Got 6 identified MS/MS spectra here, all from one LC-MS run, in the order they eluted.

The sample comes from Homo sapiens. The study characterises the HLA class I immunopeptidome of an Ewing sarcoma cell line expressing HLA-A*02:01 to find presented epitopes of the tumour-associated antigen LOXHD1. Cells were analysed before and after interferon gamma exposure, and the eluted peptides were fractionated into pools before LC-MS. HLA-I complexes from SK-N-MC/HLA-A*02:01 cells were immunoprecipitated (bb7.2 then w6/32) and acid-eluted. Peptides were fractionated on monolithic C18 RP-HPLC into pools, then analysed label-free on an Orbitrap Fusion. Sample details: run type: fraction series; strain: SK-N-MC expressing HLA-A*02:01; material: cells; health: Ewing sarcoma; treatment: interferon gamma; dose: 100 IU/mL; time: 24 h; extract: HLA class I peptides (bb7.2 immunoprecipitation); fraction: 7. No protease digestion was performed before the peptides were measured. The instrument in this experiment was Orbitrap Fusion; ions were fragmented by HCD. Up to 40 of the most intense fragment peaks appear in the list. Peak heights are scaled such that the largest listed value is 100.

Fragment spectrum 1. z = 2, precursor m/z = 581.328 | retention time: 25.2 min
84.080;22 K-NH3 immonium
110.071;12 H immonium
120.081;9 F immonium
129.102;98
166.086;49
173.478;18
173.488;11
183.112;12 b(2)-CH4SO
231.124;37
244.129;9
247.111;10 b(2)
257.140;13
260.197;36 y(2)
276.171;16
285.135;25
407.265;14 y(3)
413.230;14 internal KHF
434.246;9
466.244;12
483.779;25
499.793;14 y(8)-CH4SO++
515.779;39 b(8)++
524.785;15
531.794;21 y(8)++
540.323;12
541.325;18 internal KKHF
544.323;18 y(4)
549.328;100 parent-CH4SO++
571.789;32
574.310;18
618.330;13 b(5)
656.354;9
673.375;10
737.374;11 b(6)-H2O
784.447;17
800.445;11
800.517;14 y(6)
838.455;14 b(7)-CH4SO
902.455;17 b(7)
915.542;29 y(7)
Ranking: {"VM(+15.99)DKKHFKL": "99%"}
Chemical formula: C53H88N14O13S | Cleavages seen: 7 of 8 | Observed mass: 1160.641 Da | Residues the ladder does not order: none

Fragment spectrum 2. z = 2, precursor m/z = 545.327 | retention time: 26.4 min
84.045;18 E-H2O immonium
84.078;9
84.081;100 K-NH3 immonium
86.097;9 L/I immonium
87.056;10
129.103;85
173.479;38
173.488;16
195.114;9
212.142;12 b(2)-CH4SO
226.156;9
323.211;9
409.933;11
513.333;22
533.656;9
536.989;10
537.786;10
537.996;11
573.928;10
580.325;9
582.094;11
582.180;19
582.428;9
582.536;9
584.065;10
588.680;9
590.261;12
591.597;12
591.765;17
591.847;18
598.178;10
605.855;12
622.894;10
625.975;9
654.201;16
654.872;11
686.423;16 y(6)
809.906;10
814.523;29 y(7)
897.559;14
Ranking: {"KM(+15.99)KEAVRLV": "90%"}
Chemical formula: C47H88N14O13S | Cleavages seen: 2 of 8 | Observed mass: 1088.639 Da | Residues the ladder does not order: K1-M2, E4-V9

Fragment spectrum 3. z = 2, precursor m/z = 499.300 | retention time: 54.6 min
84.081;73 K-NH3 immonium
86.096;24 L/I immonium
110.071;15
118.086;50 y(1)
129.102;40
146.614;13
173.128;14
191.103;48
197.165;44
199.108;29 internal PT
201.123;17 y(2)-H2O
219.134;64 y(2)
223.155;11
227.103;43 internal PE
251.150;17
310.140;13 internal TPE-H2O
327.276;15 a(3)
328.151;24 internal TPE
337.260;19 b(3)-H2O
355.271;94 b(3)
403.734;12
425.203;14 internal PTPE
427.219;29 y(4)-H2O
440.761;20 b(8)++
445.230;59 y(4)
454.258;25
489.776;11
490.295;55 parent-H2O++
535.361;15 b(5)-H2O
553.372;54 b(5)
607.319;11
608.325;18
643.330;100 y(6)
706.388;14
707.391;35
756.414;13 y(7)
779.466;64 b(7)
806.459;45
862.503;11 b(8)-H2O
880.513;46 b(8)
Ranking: {"KILPTPETV": "99%"}
Chemical formula: C46H80N10O14 | Cleavages seen: 5 of 8 | Observed mass: 996.585 Da | Residues the ladder does not order: K1-I2, P4-T5, P6-E7

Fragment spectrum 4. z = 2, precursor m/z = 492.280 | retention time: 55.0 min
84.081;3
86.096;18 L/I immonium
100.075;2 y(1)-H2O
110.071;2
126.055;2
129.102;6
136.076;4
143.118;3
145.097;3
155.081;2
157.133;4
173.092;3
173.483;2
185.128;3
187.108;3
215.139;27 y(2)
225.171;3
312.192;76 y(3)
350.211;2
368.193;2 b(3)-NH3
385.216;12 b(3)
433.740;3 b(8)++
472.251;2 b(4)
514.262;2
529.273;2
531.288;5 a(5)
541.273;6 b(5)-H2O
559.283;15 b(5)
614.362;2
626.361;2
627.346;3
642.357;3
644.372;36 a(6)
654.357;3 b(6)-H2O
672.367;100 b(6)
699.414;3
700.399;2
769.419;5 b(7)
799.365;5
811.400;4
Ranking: {"RLDSSLPPV": "99%"}
Chemical formula: C43H74N12O14 | Cleavages seen: 6 of 8 | Observed mass: 982.545 Da | Residues the ladder does not order: R1-D3

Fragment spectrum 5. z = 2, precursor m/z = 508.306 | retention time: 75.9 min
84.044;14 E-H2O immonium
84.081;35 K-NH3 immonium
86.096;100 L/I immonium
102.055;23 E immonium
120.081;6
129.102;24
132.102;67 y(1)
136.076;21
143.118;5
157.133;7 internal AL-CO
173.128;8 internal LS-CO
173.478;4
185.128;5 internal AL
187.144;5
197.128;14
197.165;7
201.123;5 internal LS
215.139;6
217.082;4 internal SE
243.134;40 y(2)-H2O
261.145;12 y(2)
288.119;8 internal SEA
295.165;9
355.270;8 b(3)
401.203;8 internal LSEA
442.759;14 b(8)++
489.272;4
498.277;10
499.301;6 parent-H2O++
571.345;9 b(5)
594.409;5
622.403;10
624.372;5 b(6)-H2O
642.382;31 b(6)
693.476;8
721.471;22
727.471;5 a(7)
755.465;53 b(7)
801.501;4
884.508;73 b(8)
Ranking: {"KLLSEALEL": "99%"}
Chemical formula: C46H82N10O15 | Cleavages seen: 5 of 8 | Observed mass: 1014.597 Da | Residues the ladder does not order: K1-L3, S4-E5

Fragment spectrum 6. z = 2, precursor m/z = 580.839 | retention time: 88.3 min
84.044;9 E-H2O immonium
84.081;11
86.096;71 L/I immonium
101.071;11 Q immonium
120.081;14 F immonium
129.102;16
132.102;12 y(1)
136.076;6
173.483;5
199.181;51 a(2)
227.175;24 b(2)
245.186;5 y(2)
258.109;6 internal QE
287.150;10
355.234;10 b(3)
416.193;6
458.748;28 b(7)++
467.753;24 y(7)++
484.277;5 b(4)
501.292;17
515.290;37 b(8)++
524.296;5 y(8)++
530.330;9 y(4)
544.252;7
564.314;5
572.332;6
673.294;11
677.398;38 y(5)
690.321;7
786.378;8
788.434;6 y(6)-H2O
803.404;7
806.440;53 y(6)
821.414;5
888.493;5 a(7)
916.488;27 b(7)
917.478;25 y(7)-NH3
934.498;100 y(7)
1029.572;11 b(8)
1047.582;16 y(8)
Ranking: {"LLQEFRELL": "99%"}
Chemical formula: C54H89N13O15 | Cleavages seen: 7 of 8 | Observed mass: 1159.663 Da | Residues the ladder does not order: R6-E7